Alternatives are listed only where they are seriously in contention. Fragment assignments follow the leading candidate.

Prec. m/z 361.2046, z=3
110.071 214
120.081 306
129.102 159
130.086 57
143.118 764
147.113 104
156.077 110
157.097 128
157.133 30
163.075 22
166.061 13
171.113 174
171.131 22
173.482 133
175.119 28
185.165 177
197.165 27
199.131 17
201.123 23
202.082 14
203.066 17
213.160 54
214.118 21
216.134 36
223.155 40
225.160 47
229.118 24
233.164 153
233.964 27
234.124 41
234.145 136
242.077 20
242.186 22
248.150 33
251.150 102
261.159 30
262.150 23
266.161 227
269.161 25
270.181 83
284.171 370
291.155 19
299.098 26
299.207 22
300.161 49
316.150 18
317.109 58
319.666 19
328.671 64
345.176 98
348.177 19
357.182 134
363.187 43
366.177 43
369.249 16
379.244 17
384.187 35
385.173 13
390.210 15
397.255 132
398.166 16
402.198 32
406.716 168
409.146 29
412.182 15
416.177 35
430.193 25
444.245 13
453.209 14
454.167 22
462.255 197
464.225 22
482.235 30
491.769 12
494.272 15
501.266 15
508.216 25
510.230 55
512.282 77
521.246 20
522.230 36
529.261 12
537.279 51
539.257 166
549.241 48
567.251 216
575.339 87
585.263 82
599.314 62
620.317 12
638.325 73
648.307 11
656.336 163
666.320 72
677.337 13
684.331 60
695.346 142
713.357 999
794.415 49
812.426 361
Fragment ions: 713.357 -> y7; 143.118 -> internal GI-CO; 284.171 -> y2; 812.426 -> y8; 266.161 -> y2-H2O; 110.071 -> Imm-H; 185.165 -> internal IV-CO; 171.113 -> internal GI; 406.716 -> y8++; 656.336 -> y6; 129.102 -> a2; 695.346 -> y7-H2O; 357.182 -> y7++; 397.255 -> y3; 157.097 -> b2; 147.113 -> y1; 251.150 -> internal LH; 270.181 -> b3; 512.282 -> y4; 638.325 -> y6-H2O; 328.671 -> y6++; 599.314 -> y5; 317.109 -> internal GGSD; 130.086 -> y1-NH3; 213.160 -> internal IV; 794.415 -> y8-H2O; 300.161 -> y5++; 366.177 -> internal DLH; 223.155 -> internal LH-CO; 229.118 -> internal DL; 201.123 -> internal DL-CO; 242.186 -> a3; 214.118 -> internal VGG; 319.666 -> y6-H2O++; 291.155 -> y5-H2O++; 348.177 -> y7-H2O++; 316.150 -> internal SDL; 203.066 -> internal SD; 199.131 -> y3++; 379.244 -> y3-H2O; 369.249 -> b4; 494.272 -> y4-H2O; 202.082 -> internal GGS; 453.209 -> internal SDLH; 491.769 -> y10++
Best candidate: VGIVGGSDLHK
Conf.: 0.99
Also possible: nothing close
Formula: C47H80N14O15 | Calculated mass: 1080.5928 Da | Precursor error: -0.7 ppm | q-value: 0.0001 | Protein: Phosphomannomutase (CHLRE_14g626900v5, A0A2K3CYC9) | Position in protein: 40-50 | Neutral mass: 1080.592 Da | Order taken from the database: none

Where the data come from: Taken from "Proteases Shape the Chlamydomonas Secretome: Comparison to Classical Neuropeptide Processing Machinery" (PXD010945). Sample species: Chlamydomonas reinhardtii. The sample: material: soluble secretome of mating gametes; extract: SDS-PAGE gel slice, tryptic digest. Digested with trypsin. Instrument: Orbitrap Fusion; fragmentation: HCD.